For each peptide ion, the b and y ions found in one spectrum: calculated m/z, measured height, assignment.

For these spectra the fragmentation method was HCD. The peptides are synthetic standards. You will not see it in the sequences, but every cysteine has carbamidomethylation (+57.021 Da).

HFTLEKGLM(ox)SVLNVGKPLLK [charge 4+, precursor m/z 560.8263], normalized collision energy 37
147.113	69	y_1+
187.144	17	y_3++
235.670	9	y_4++
260.197	32	y_2+
285.135	77	b_2+
373.281	7	y_3+
386.182	13	b_3+
434.784	5	y_8++
458.248	7	b_12+++
463.758	12	b_8++
470.334	100	y_4+
496.262	5	b_13+++
499.266	14	b_4+
537.276	11	b_9++
548.292	6	b_15+++
580.792	16	b_10++
598.429	7	y_5+
628.309	25	b_5+
630.326	24	b_11++
655.450	64	y_6+
686.868	9	b_12++
743.890	16	b_13++
754.519	20	y_7+
756.404	12	b_6+
793.424	8	b_14++
813.425	10	b_7+
868.561	15	y_8+
981.646	10	y_9+

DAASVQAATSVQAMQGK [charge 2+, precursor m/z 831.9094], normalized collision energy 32
147.113	12	y_1+
187.071	71	b_2+
204.134	39	y_2+
258.108	61	b_3+
332.193	31	y_3+
345.140	48	b_4+
444.209	10	b_5+
463.233	47	y_4+
534.270	54	y_5+
643.305	16	b_7+
662.329	59	y_6+
714.342	9	b_8+
761.397	44	y_7+
848.429	47	y_8+
949.477	76	y_9+
1020.514	89	y_10+
1091.551	100	y_11+
1219.610	62	y_12+
1318.678	17	y_13+
1405.710	7	y_14+

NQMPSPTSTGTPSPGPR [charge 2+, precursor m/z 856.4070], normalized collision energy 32
175.119	1	y_1+
243.109	74	b_2+
272.172	1	y_2+
329.193	1	y_3+
374.149	24	b_3+
426.246	7	y_4+
471.202	1	b_4+
513.278	1	y_5+
558.234	1	b_5+
577.794	17	y_12++
610.331	18	y_6+
621.310	2	y_13++
669.836	19	y_14++
711.378	3	y_7+
735.356	9	y_15++
768.400	11	y_8+
869.448	9	y_9+
956.480	14	y_10+
1057.527	5	y_11+
1154.580	39	y_12+
1241.612	11	y_13+
1338.665	100	y_14+
1469.705	8	y_15+